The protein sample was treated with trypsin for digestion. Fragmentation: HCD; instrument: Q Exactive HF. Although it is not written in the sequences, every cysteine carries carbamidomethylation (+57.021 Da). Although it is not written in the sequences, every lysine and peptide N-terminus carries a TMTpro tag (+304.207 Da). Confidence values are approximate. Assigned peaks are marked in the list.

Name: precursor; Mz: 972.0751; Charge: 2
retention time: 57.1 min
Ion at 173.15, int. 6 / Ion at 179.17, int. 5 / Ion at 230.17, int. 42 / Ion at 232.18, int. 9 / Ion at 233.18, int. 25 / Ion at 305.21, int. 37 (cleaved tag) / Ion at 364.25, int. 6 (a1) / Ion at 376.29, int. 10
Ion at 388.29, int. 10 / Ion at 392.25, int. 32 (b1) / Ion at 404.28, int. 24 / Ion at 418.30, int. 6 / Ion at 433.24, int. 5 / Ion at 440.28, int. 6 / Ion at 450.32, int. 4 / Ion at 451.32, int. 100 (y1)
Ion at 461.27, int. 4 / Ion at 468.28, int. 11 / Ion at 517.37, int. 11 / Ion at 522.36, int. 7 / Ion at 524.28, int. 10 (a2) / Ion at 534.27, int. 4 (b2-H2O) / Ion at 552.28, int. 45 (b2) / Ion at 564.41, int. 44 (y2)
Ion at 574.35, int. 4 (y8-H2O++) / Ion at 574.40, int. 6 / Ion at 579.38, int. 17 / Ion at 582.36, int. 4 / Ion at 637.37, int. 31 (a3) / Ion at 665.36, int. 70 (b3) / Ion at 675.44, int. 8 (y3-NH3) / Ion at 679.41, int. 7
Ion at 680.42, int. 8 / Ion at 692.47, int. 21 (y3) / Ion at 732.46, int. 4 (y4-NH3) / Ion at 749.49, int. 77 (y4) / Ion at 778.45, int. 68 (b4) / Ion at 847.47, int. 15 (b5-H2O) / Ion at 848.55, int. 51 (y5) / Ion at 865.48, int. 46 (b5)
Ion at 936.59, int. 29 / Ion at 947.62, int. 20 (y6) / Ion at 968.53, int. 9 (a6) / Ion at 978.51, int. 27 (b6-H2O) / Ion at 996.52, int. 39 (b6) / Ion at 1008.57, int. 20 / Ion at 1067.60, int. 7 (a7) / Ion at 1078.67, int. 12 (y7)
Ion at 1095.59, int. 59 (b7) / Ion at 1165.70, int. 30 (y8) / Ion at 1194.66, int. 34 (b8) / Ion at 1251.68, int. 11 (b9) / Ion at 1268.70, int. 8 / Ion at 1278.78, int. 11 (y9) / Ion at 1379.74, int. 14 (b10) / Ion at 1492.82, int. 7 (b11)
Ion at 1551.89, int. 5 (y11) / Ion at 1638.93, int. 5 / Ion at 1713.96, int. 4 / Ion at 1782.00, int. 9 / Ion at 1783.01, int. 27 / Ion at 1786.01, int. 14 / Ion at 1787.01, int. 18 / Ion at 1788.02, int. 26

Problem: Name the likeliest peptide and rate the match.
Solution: SCIISMVVGQLK [0.99]

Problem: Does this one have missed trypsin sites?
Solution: No site was missed.

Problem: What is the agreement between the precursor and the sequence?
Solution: Compared with the calculated m/z (972.0693), the error amounts to +6.0 ppm.

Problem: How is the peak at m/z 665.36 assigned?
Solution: Peak at m/z 665.36, assigned b3: the first 3 residues (SCI), charge 1+.

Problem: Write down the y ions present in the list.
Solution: y1, y2, y3, y4, y5, y6, y7, y8, y9 and y11.